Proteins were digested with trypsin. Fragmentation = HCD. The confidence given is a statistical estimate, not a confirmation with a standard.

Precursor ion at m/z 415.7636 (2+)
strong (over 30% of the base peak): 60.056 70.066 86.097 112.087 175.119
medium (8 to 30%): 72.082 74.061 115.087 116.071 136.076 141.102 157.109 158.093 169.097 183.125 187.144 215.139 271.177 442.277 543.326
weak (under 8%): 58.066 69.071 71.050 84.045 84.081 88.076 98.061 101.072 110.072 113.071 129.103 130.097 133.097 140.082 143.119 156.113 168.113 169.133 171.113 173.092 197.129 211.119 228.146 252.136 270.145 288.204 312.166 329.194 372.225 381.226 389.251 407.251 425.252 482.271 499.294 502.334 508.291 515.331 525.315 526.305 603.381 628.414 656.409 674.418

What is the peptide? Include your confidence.
RATITLR
Probability correct: 0.99

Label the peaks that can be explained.
74.06	T immonium
86.10	L/I immonium
112.09	R-NH3 immonium
157.11	y_1-H2O
158.09	y_1-NH3
173.09	internal-AT
175.12	y_1
187.14	internal-TI-CO
197.13	internal-TI-H2O
211.12	b_2-NH3
215.14	internal-TI
228.15	b_2
271.18	y_2-NH3
288.20	y_2
312.17	b_3-NH3
329.19	b_3
372.23	y_3-NH3
389.25	y_3
407.25	prec-NH3^2
425.25	b_4-NH3
442.28	b_4
502.33	y_4
515.33	a_5
525.32	b_5-H2O
543.33	b_5
603.38	y_5
628.41	a_6
656.41	b_6
674.42	y_6

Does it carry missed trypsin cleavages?
Yes: after R1 (1 in all).

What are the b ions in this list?
b2, b3, b4, b5 and b6.

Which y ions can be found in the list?
y1, y2, y3, y4, y5 and y6.

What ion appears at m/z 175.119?
That's y_1 at m/z 175.119, in other words the last residue (R), charge 1+.